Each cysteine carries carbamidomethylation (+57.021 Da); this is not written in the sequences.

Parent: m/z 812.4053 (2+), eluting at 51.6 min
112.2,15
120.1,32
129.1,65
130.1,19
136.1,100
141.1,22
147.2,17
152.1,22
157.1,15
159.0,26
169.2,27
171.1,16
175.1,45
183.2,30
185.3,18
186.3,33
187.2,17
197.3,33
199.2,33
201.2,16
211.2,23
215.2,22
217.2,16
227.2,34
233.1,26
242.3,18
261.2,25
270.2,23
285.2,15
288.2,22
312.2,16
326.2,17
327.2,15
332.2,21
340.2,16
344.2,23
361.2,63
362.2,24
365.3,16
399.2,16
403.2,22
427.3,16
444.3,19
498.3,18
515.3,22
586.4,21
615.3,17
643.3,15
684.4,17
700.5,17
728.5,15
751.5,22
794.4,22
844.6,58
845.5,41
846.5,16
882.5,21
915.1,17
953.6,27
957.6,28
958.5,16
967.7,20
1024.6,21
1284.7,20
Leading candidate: IPEPYAAMGSLEFAK (very high, 99%)
Modified residues: none; Calculated mass: 1622.8014 Da; Precursor mass error: -3.3 ppm; Explained intensity: 29%; Organism: Escherichia coli
Peak labels: {"147.2": "y(1)", "365.3": "y(3)", "751.5": "y(7)", "882.5": "y(8)", "953.6": "y(9)", "1024.6": "y(10)", "1284.7": "y(12)", "211.2": "b(2)", "340.2": "b(3)", "129.1": "y(1)-H2O", "201.2": "y(2)-NH3", "183.2": "a(2)", "312.2": "a(3)", "643.3": "a(6)", "120.1": "imm F", "136.1": "imm Y"}

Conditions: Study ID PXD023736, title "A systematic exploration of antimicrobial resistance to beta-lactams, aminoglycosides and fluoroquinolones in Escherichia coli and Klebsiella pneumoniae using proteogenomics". The sample was obtained from Escherichia coli. Clinical Escherichia coli and Klebsiella pneumoniae isolates were profiled by whole genome sequencing, broth microdilution susceptibility testing and shotgun proteomics to see which antimicrobial resistance proteins can be detected by LC-MS/MS and explain resistance to beta-lactams, aminoglycosides and fluoroquinolones. Protein abundances, including porins, were compared between resistant and susceptible isolates. Enzymatic digestion was performed using trypsin. Acquired on Orbitrap Fusion Lumos with HCD. Fragment masses are of low resolution, good to about 0.5 m/z.